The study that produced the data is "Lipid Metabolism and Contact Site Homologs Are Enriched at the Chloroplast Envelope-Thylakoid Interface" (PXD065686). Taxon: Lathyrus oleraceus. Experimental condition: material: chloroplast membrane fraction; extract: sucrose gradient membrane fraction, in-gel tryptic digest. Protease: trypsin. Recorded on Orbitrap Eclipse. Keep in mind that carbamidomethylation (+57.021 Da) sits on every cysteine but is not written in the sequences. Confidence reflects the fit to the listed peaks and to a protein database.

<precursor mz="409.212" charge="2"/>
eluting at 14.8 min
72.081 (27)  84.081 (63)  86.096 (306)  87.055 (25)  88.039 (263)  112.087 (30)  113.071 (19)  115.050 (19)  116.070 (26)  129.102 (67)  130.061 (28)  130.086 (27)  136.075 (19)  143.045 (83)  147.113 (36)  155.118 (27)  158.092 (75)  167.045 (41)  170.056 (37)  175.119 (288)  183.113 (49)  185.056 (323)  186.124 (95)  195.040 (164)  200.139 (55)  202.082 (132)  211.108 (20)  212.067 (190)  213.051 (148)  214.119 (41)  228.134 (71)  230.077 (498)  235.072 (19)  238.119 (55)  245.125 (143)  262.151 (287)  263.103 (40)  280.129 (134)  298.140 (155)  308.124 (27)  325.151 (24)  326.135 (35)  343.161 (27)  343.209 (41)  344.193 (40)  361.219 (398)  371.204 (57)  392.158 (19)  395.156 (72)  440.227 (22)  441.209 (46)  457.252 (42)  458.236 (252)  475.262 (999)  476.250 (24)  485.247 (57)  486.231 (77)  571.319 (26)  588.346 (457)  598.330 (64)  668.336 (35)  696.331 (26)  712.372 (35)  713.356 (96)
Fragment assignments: y4 at 475.262, b2 at 230.077, y5 at 588.346, y3 at 361.219, imm(L/I) at 86.096, y1 at 175.119, y2 at 262.151, a1 at 88.039, y4-NH3 at 458.236, b2-H2O at 212.067, b2-NH3 at 213.051, y2-NH3 at 245.125, a2 at 202.082, internal NV-CO at 186.124, y1-NH3 at 158.092, internal NI at 228.134, internal NI-CO at 200.139, y4-H2O at 457.252, internal NV at 214.119, y3-H2O at 343.209, y3-NH3 at 344.193, b3-NH3 at 326.135, imm(R-NH3) at 112.087, imm(V) at 72.081, b3 at 343.161, y5-NH3 at 571.319, imm(N) at 87.055, b3-H2O at 325.151
Potential peptides:
#1 DNINVSR (firm, 99%)
Mods: none; Molecular formula: C32H56N12O13; Intensity explained: 70%; Bonds covered: 5 of 6; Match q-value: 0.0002; Precursor neutral mass: 816.409 Da